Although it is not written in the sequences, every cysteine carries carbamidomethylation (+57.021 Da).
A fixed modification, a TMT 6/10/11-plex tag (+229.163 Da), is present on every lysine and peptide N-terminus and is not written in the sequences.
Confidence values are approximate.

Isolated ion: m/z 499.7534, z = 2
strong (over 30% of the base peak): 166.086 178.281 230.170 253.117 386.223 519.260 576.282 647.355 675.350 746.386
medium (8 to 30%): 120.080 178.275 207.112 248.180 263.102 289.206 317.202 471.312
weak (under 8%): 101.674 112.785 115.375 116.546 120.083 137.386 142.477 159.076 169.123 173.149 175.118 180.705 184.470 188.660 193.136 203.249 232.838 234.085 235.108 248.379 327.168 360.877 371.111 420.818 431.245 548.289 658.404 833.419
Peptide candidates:
* SSDGVASF (confidence 99%)
Precursor mass error: +0.3 ppm; Explained intensity: 67%; Bond coverage: 6 of 7; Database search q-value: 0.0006; Cleavage: one end was not made by the enzyme
Marked peaks:
F immonium: 120.080
AS internal: 159.076
y1: 166.086
cleaved tag: 230.170
y2-H2O: 235.108
y2: 253.117
a1: 289.206
b1: 317.202
b2-H2O: 386.223
b3: 519.260
a4: 548.289
b4: 576.282
a5: 647.355
b5: 675.350
b6: 746.386
b7: 833.419

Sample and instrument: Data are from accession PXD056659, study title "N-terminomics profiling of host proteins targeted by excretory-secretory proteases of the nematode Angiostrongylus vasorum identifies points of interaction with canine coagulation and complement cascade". Species in the dataset: Canis lupus familiaris and Angiostrongylus vasorum. The study asks which canine blood proteins are cleaved by excretory/secretory proteins (ESP, containing proteases) of the nematode Angiostrongylus vasorum. Plasma and serum from 5 healthy dogs were incubated with ESP or PBS. N-terminal peptides were enriched by TAILS with TMT10plex labelling, so each run holds all 10 samples of one material, injected in technical triplicate. Conditions of this sample: material: serum; health: healthy; tmt channels: Angiostrongylus vasorum ESP-treated and PBS control, 5 dogs each; extract: post-polymer N-terminal peptides (TAILS). Enzymatic digestion was performed using trypsin. Peptides were fragmented with HCD and the spectra were recorded on Orbitrap Fusion Lumos.